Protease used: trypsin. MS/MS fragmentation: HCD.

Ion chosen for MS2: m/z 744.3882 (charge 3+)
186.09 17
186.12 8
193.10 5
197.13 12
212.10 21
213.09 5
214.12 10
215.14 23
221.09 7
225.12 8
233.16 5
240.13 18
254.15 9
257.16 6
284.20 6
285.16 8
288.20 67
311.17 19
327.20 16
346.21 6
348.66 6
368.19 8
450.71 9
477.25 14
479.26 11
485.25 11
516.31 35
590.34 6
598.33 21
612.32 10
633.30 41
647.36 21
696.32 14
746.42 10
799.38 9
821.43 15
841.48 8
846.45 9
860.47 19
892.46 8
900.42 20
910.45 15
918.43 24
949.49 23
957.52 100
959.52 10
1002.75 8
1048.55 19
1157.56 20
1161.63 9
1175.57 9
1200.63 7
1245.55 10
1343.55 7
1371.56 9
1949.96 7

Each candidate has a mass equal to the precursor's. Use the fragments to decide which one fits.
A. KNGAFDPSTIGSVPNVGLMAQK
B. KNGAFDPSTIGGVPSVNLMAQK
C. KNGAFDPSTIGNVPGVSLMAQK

Result: A, KNGAFDPSTIGSVPNVGLMAQK. How many b and y ions does each candidate match? 11 for A, 7 for B and 7 for C.

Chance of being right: 99%
Assignments:
957.52  y9
633.30  b6
918.43  b9
647.36  y6
1157.56  b12-H2O
900.42  b9-H2O
860.47  y8
311.17  internal-VPN
477.25  y4
479.26  y9++
746.42  y7
612.32  internal-PNVGLM
799.38  b8-H2O
450.71  b9-H2O++
1175.57  b12
368.19  internal-PNVG
590.34  y5
346.21  y3
257.16  y2-H2O